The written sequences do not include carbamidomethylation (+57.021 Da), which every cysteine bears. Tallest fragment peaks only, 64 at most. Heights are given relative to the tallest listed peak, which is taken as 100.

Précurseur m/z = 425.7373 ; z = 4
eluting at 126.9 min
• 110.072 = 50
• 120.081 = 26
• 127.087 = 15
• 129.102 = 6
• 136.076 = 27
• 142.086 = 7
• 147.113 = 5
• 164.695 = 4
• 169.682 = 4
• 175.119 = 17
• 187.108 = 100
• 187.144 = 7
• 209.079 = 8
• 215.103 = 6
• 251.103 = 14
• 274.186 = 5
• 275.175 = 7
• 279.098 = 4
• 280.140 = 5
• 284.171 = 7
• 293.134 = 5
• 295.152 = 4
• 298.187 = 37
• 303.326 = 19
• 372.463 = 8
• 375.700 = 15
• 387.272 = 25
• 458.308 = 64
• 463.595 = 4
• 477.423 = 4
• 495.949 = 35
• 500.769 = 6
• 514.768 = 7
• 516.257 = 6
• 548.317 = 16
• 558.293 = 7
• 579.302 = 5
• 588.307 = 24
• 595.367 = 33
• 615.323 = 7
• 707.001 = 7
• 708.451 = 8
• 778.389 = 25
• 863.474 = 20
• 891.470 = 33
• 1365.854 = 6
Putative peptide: DVPFRDVYLHALVR, high, 99%
PTMs: none
Elemental formula: C79H122N22O20
Precursor error: -0.3 ppm
Share of listed intensity explained: 63%
From protein: Valine--tRNA ligase (valS, B9L9C7)
Location: 507-520
Precursor neutral mass: 1698.920 Da
Assigned peaks: 110.072 -> immonium H, 120.081 -> immonium F, 136.076 -> immonium Y, 175.119 -> y1, 187.108 -> a2, 215.103 -> b2, 274.186 -> y2, 298.187 -> y5(2+), 387.272 -> y3, 458.308 -> y4, 463.595 -> y11(3+), 495.949 -> y12(3+), 516.257 -> internal-PFRD, 595.367 -> y5, 615.323 -> b5, 708.451 -> y6, 778.389 -> internal-PFRDVY

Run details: Biological source: Nautilia sp. PV-1. Experimental condition: strain: PV-1; material: cells; genome: NZ_CP026530. The protease used was trypsin. The mass spectrometer used for acquisition was Q Exactive HF.